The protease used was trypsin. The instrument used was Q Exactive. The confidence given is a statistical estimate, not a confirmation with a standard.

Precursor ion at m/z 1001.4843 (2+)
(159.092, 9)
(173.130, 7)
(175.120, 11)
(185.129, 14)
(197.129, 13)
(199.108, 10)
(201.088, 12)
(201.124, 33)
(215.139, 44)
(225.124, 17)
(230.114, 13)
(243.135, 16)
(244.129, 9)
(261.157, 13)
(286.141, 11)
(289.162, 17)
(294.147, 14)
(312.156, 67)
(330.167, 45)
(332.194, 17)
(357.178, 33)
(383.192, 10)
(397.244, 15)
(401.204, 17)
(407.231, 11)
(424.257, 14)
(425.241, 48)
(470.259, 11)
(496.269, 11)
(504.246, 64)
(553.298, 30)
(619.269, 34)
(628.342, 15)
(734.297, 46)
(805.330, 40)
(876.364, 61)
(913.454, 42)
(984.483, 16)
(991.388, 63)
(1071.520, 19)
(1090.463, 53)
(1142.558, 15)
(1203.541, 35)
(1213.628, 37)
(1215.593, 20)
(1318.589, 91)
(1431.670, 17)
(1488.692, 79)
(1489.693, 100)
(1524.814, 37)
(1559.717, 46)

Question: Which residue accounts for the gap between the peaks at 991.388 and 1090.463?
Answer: Gap: 99.075 | Match: valine (V) | Residue mass: 99.068

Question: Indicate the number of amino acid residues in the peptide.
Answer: 20 residues.

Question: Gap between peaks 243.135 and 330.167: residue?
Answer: The distance between the peaks is 87.032, which fits the residue mass of serine (S), 87.032.

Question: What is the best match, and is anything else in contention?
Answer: ELSLAGIDLVDAADDGDANK
Confidence: 99%

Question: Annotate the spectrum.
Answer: 173.130 = int(LS-28) | 185.129 = int(LA) | 201.124 = int(LS) | 215.139 = a2 | 225.124 = b2-18 | 243.135 = b2 | 244.129 = y2-17 | 261.157 = y2 | 286.141 = int(GID) | 312.156 = b3-18 | 330.167 = b3 | 332.194 = y3 | 357.178 = int(AGID) | 425.241 = b4-18 | 496.269 = b5-18 | 504.246 = y5 | 553.298 = b6-18 | 619.269 = y6 | 734.297 = y7 | 805.330 = y8 | 876.364 = y9 | 991.388 = y10 | 1090.463 = y11 | 1203.541 = y12 | 1318.589 = y13 | 1431.670 = y14 | 1488.692 = y15 | 1489.693 = y15 13C | 1559.717 = y16

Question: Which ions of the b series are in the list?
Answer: b2 and b3.

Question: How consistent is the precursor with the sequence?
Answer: That is an error of +0.1 ppm, since the calculated m/z is 1001.4842.

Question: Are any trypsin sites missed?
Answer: Zero missed sites.